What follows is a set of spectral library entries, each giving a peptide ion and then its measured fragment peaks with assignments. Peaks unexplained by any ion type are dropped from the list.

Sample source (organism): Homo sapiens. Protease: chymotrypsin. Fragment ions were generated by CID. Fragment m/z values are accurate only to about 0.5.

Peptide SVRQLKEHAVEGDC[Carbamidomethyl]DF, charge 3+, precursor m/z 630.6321
281.10 <4> [y2];
441.15 <3> [y3];
489.92 <5> [b8 2+];
574.90 <11> [b10 2+];
575.76 <73> [b15 3+];
639.57 <6> [b11 2+];
668.08 <3> [b12 2+];
725.61 <24> [b13 2+];
742.28 <3> [y6];
805.63 <32> [b14 2+];
863.21 <100> [b15 2+]
Reliability: 99%

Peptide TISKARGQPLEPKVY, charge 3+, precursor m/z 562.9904
187.17 <14> [a2];
215.19 <6> [b2];
281.16 <10> [y2];
423.23 <4> [y7 2+];
484.44 <5> [b5-NH3];
491.88 <26> [y13 3+];
502.90 <51> [b14 3+];
506.33 <15> [y4];
507.32 <5> [y4 iso1];
529.55 <4> [y14 3+];
557.15 <8> [p-H2O 3+];
591.56 <33> [b11 2+];
629.50 <11> [y11 2+];
640.06 <6> [b12 2+];
693.64 <7> [y12 2+];
694.99 <4> [b13-H2O 2+];
704.09 <89> [b13 2+];
737.16 <100> [y13 2+];
744.68 <4> [b14-H2O 2+];
753.68 <11> [b14 2+];
842.53 <5> [b8];
1181.68 <8> [b11]
Reliability: 99%